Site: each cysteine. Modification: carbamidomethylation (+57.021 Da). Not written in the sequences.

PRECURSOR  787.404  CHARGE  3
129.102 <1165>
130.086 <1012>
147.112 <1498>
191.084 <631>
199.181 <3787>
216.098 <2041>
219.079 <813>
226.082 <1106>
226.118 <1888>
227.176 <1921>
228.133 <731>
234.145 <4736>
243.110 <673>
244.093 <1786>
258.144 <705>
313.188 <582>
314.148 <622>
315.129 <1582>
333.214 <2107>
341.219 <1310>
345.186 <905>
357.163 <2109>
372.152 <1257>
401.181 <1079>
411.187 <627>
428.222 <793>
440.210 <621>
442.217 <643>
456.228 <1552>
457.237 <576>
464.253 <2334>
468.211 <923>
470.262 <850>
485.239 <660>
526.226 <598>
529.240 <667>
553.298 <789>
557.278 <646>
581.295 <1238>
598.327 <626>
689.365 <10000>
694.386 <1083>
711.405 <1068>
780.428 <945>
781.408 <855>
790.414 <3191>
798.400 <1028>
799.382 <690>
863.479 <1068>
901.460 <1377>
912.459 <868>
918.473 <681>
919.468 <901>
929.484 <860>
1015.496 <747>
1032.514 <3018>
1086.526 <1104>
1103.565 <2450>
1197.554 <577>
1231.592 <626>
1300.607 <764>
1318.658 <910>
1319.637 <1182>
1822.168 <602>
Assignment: ILNEAGISMLSQANQTPQMVSK (almost certain)
Modified residues: none
Matched intensity: 78%
Cleavages seen: 16 of 21
Observed mass: 2359.190 Da
Residues whose order the peaks leave open: A5-G6, S8-M9, S11-Q12, P17-Q18
Peak labels:
y1	147.112
y2	234.145
y3	333.214
y4	464.253
y6	689.365
y6(2+)	345.186
y7	790.414
y8	918.473
y9	1032.514
y10	1103.565
y12	1318.658
b2	227.176
b3	341.219
b4	470.262
b6	598.327
b7	711.405
b9	929.484
y1-H2O	129.102
y1-NH3	130.086
y9-NH3	1015.496
y10-NH3	1086.526
b6-NH3	581.295
b7-NH3	694.386
b8-H2O	780.428
b9-NH3	912.459
a2	199.181
parent-H2O(3+)	781.408
internal-SM-CO	191.084
internal-SQ	216.098
internal-SM	219.079
internal-NE-H2O	226.082
internal-PQ	226.118
internal-LN	228.133
internal-NQ	243.110
internal-NE	244.093
internal-GIS	258.144
internal-QAN	314.148
internal-NEA	315.129
internal-NEAG	372.152
internal-SQAN	401.181
internal-PQMV	456.228

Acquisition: The proteins had been digested by trypsin. The instrument was Q Exactive HF, and the fragmentation method was HCD.